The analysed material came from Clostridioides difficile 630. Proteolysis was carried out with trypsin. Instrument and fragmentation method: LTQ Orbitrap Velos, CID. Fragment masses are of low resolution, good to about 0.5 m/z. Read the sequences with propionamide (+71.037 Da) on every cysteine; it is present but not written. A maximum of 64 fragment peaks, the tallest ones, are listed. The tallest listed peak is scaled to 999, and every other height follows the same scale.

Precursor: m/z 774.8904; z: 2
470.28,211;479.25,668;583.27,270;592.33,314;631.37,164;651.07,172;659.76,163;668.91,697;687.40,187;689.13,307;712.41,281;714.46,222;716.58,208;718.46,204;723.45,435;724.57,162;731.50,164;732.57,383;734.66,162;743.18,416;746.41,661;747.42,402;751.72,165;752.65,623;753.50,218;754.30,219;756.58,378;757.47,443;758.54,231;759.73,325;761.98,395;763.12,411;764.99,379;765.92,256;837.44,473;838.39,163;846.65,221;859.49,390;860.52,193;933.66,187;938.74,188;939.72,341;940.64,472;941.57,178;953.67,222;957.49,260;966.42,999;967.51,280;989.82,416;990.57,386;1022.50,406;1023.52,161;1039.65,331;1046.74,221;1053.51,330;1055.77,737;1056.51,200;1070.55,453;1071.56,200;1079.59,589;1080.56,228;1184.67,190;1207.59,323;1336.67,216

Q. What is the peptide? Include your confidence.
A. LVEGAIENMLNAM[Oxidation]K
Confidence in the match: very strong, 99%

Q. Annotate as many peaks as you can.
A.
ion	m/z
b5	470.28
y4	479.25
b6	583.27
y5	592.33
y12 2+	668.91
b7	712.41
y13 2+	718.46
y6	723.45
y6 iso1	724.57
y7	837.44
y7 iso1	838.39
b9	957.49
y8	966.42
y8 iso1	967.51
b10	1070.55
b10 iso1	1071.56
y9	1079.59
y9 iso1	1080.56
b11	1184.67
y11	1207.59
y12	1336.67

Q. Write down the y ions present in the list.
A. y4, y5, y6, y7, y8, y9, y11, y12 and y13.

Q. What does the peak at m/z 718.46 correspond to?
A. Ion y13 2+ is the peak at m/z 718.46: the last 13 residues (VEGAIENMLNAMK), charge 2+.

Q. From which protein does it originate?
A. Glutamate--tRNA ligase (gltX, Q18CD6), residues 49 to 62.

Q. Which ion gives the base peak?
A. The ion y8 accounts for m/z 966.42: the last 8 residues (ENMLNAMK), charge 1+.